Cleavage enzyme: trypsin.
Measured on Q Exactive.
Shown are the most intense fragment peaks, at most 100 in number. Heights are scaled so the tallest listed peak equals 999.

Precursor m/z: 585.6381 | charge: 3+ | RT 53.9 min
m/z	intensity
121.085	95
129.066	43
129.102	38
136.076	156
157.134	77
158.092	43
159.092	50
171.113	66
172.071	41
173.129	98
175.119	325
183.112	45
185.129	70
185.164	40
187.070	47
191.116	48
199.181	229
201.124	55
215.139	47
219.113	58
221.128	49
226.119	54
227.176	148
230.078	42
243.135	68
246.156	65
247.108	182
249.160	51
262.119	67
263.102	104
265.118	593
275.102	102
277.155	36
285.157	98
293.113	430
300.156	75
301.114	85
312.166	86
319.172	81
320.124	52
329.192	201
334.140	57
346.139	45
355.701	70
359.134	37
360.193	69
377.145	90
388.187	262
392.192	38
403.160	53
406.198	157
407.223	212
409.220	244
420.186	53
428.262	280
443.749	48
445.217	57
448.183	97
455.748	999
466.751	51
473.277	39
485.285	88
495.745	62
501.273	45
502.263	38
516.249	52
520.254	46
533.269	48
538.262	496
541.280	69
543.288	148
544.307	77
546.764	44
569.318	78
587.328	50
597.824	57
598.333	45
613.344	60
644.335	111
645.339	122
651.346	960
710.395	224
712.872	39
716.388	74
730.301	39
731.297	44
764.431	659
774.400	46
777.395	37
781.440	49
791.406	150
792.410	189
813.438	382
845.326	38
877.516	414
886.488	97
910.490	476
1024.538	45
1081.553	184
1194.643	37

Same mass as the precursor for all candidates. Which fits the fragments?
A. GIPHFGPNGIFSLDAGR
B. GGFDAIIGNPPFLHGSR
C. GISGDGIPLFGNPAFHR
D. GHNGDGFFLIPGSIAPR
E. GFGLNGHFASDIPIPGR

It's B: GGFDAIIGNPPFLHGSR.

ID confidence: very high
Peak annotations: 158.09 y1-NH3; 175.12 y1; 262.12 b3; 285.16 int(IGN); 300.16 int(DAI); 319.17 y3; 320.12 int(GFD); 334.14 int(FDA); 359.13 b4-H2O; 377.15 b4; 407.22 y7++; 420.19 a5; 448.18 b5; 455.75 y8++; 541.28 y10++; 569.32 y5; 597.82 y11++; 716.39 y6; 813.44 y7; 910.49 y8; 1024.54 y9; 1081.55 y10; 1194.64 y11
Apparently also in the isolation window: TNDNVADMVFTDVPGR/3 at m/z 584.27, with 329.19 y3; 428.26 y4; 543.29 y5; 644.34 y6; 730.30 b7; 791.41 y7